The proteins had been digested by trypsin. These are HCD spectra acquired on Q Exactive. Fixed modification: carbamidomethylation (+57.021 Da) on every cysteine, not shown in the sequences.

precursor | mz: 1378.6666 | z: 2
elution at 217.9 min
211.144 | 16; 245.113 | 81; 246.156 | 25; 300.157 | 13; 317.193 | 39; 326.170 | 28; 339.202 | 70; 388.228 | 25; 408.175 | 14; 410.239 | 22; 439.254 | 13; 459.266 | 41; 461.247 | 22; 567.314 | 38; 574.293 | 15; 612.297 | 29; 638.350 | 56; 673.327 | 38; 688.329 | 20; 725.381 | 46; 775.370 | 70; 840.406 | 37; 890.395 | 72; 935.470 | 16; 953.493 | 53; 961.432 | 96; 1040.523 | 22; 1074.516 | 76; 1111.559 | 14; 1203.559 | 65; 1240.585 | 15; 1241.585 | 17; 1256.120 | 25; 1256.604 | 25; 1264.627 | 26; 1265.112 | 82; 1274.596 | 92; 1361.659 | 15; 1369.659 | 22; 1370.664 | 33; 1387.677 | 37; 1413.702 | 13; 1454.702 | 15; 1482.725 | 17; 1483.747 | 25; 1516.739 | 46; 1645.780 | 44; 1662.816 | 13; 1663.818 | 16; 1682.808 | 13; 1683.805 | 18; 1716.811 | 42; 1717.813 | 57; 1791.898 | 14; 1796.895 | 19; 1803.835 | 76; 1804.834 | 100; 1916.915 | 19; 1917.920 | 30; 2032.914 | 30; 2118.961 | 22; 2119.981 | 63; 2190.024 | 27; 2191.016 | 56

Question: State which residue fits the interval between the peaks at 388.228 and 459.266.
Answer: gap=71.038; residue=alanine (A); residue mass=71.037

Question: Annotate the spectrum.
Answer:
246.156 y2 +AR
317.193 y3 +A
388.228 y4 +A
459.266 y5 +A
574.293 y6 +D
775.370 y8 +SN
890.395 y9 +D
961.432 y10 +A
1074.516 y11 +L
1203.559 y12 +E
1274.596 y13 +A
1387.677 y14 +L
1716.811 y17 +AEE
1803.835 y18 +S
1916.915 y19 +L
2118.961 y21 +SD
2190.024 y22 +A
326.170 b3 +LDP
439.254 b4 +L
567.314 b5 +Q
638.350 b6 +A
725.381 b7 +S
840.406 b8 +D
953.493 b9 +L
1040.523 b10 +S
1111.559 b11 +A
1482.725 b14 +EEL
1682.808 b16 +AE
1370.664 y14-NH3
211.144 internal-PL
300.157 internal-LAD
339.202 internal-PLQ
410.239 internal-PLQA
612.297 internal-PLQASD
1683.805 b16 iso1
1717.813 y17 iso1
1804.834 y18 iso1
1917.920 y19 iso1
2191.016 y22 iso1

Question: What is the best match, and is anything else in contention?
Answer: LDPLQASDLSAEELAELADSNDAAAAR, probability 99%

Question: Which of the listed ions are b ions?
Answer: b3, b4, b5, b6, b7, b8, b9, b10, b11, b14 and b16.

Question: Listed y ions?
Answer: y2, y3, y4, y5, y6, y8, y9, y10, y11, y12, y13, y14, y17, y18, y19, y21 and y22.